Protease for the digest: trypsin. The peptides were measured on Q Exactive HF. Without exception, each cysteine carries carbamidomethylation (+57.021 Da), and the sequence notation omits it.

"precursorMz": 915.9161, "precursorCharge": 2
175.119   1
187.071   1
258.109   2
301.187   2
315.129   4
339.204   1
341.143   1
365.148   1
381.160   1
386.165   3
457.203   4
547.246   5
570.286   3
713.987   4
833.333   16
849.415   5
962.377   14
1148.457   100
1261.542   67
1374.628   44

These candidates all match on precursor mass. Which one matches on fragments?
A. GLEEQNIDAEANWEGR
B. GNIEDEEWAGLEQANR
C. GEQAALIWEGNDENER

GEQAALIWEGNDENER (C). The counts of b and y ions that match are 1 for A, 1 for B and 12 for C.

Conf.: very high, 99%
Labelled peaks:
y1	175.119
y4	547.246
y7	833.333
y8	962.377
y9	1148.457
y10	1261.542
y11	1374.628
b2	187.071
b3	315.129
b4	386.165
b5	457.203
b6	570.286
EQ internal	258.109